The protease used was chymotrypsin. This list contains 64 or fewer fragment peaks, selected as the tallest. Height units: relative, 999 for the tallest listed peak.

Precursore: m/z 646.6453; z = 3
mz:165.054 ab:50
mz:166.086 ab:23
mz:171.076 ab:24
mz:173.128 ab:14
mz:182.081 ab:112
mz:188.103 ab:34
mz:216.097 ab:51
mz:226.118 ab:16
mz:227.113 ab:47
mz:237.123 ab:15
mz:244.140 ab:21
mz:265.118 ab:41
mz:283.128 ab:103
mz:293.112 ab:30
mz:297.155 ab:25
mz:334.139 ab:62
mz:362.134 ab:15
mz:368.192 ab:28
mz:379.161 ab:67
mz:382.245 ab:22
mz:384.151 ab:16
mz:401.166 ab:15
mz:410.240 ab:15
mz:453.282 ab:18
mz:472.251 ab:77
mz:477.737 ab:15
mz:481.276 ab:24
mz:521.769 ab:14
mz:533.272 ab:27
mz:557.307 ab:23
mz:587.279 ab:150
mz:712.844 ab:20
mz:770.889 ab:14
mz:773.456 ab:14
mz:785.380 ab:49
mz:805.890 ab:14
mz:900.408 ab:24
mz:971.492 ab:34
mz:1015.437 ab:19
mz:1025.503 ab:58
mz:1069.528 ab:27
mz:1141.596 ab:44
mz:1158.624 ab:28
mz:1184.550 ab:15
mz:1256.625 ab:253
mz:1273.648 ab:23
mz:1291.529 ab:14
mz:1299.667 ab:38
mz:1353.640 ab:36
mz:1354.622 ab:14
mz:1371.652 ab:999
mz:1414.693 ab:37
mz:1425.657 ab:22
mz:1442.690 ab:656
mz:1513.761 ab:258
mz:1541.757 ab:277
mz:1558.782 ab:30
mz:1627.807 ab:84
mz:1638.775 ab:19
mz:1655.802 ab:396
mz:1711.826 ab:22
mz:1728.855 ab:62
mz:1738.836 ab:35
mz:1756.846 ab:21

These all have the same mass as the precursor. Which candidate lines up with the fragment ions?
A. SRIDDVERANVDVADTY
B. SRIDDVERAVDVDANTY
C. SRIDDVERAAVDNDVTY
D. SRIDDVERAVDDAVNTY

D: SRIDDVERAVDDAVNTY.

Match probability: 99%
Ions assigned:
y1 182.08
y2 283.13
b2 244.14
b4 472.25
b5 587.28
b8 971.49
b9++ 521.77
b10 1141.60
b11 1256.63
b12 1371.65
b13 1442.69
b14 1541.76
b15 1655.80
b16 1756.85
y2-H2O 265.12
y3-H2O 379.16
b2-NH3 227.11
b8-NH3++ 477.74
b9-NH3 1025.50
b12-H2O 1353.64
b12-NH3 1354.62
b13-NH3 1425.66
b13-H2O++ 712.84
b15-NH3 1638.78
b16-H2O 1738.84
a13 1414.69
a14 1513.76
a15 1627.81
a16 1728.86
int. NT-CO 188.10
int. NT 216.10
int. AVDD 401.17